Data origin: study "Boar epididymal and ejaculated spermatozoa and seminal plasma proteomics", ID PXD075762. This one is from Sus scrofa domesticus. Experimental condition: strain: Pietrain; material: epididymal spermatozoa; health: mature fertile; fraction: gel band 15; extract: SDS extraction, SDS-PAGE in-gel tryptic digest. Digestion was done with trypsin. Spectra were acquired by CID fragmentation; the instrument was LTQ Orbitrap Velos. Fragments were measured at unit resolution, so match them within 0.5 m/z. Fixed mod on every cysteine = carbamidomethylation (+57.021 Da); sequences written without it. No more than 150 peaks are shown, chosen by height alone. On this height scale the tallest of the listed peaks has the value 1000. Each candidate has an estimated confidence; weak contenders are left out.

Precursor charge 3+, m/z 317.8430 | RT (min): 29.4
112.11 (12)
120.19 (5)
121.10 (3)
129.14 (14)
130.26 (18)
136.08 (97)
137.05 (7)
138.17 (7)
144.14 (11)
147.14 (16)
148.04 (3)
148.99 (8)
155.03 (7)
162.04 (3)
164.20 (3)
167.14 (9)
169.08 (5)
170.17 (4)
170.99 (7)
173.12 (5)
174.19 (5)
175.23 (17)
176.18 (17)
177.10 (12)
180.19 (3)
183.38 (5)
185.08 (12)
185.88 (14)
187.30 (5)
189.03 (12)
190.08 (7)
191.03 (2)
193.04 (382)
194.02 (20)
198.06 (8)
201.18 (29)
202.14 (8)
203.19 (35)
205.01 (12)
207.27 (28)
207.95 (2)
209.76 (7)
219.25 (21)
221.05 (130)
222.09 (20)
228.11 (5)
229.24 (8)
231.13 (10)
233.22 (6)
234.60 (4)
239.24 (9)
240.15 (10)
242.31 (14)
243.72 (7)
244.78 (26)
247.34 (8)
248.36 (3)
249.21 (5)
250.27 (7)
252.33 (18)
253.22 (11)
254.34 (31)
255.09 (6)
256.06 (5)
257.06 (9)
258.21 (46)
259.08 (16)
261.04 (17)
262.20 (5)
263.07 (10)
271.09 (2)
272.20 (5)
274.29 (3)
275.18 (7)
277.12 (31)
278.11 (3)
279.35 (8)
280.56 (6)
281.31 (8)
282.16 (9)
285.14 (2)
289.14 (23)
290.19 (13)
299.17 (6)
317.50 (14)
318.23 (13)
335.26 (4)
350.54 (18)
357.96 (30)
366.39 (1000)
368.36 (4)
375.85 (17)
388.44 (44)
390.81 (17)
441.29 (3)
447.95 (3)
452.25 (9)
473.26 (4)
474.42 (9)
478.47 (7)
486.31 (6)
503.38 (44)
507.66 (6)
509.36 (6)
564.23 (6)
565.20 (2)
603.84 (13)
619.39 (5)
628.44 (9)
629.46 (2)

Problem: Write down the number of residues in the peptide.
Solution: Residues: 8.

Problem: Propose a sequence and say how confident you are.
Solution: GYIDDLKK, probability 0.95

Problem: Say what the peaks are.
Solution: 388.44 = y3 | 503.38 = y4 | 366.39 = y6++ | 244.78 = y6+++ | 221.05 = b2 | 258.21 = y2-NH3 | 203.19 = b2-H2O | 193.04 = a2 | 136.08 = immonium Y

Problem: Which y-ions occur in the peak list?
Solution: y3, y4 and y6.

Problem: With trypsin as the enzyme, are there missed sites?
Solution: 1 missed, following K7.